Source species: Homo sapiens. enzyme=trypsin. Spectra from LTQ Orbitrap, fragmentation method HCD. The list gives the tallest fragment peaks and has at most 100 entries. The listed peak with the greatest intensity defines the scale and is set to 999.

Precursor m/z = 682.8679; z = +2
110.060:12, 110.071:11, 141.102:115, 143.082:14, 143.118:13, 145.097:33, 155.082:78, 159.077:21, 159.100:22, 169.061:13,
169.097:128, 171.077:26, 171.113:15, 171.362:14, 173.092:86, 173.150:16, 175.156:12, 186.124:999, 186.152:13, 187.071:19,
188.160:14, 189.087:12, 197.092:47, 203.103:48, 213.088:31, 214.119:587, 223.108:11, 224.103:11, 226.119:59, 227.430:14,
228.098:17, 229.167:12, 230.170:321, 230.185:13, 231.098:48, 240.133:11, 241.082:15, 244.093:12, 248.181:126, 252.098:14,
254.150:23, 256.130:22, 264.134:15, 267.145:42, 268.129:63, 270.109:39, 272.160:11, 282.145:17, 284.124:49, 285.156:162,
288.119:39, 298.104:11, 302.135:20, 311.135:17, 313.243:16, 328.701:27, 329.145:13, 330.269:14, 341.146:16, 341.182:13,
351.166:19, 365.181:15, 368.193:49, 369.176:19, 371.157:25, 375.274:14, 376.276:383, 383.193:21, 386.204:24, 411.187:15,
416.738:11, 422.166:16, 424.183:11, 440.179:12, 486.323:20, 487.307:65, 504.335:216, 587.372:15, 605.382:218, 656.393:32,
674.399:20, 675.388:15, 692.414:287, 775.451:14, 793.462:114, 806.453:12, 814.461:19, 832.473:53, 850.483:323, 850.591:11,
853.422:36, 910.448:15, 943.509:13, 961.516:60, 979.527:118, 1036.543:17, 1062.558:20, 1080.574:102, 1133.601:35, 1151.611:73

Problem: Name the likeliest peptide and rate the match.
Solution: NVATEGTSTQK[+229.1629] (prob. 99%)

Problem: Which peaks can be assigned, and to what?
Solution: 376.28 [y1+], 504.34 [y2+], 605.38 [y3+], 692.41 [y4+], 793.46 [y5+], 850.48 [y6+], 979.53 [y7+], 1080.57 [y8+], 1151.61 [y9+], 214.12 [b2+], 285.16 [b3+], 386.20 [b4+], 486.32 [y2-H2O+], 487.31 [y2-NH3+], 587.37 [y3-H2O+], 674.40 [y4-H2O+], 675.39 [y4-NH3+], 775.45 [y5-H2O+], 832.47 [y6-H2O+], 416.74 [y6-H2O++], 961.52 [y7-H2O+], 1062.56 [y8-H2O+], 1133.60 [y9-H2O+], 197.09 [b2-NH3+], 267.15 [b3-H2O+], 268.13 [b3-NH3+], 368.19 [b4-H2O+], 369.18 [b4-NH3+], 186.12 [a2+], 143.12 [internal-VA-CO], 145.10 [internal-AT-CO], 155.08 [internal-AT-H2O], 159.08 [internal-GT], 169.06 [internal-EG-H2O], 171.08 [internal-TS-H2O], 171.11 [internal-VA], 173.09 [internal-AT], 187.07 [internal-EG], 189.09 [internal-TS], 203.10 [internal-TE-CO], 213.09 [internal-TE-H2O], 231.10 [internal-TE], 254.15 [internal-VAT-H2O], 270.11 [internal-TEG-H2O], 272.16 [internal-VAT], 284.12 [internal-ATE-H2O], 288.12 [internal-TEG], 302.14 [internal-ATE], 230.17 [tag ion]

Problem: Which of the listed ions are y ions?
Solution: y1, y2, y3, y4, y5, y6, y7, y8 and y9.

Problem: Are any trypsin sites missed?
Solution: Count: 0.

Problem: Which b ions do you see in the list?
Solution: b2, b3 and b4.